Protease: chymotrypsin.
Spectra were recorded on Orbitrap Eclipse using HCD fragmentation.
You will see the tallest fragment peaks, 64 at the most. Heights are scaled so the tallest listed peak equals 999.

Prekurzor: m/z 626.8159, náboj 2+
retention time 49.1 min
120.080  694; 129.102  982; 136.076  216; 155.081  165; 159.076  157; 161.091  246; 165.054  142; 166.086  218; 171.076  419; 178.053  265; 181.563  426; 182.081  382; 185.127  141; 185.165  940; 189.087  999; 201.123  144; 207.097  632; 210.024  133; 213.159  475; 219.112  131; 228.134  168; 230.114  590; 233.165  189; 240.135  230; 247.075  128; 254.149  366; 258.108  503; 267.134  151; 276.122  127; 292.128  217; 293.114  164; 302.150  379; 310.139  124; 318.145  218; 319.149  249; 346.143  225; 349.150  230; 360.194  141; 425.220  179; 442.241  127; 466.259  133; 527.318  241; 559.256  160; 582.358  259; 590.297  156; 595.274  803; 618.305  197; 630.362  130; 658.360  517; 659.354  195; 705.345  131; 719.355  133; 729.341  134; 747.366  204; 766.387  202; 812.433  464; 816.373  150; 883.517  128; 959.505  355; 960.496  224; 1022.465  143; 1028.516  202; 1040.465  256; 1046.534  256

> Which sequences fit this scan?
IVEKGMPGFSTS (99%)

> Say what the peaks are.
207.097 -> y2, 595.274 -> y6, 1040.465 -> y10, 213.159 -> b2, 527.318 -> b5, 658.360 -> b6, 812.433 -> b8, 959.505 -> b9, 1046.534 -> b10, 189.087 -> y2-H2O, 276.122 -> y3-H2O, 1022.465 -> y10-H2O, 1028.516 -> b10-H2O, 185.165 -> a2, 630.362 -> a6, 618.305 -> precursor-NH3²⁺, 292.128 -> int(GFS), 302.150 -> int(PGF), 120.080 -> imm F

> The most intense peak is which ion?
m/z 189.087 = y2-H2O; the last 2 residues (TS), charge 1+ after loss of water.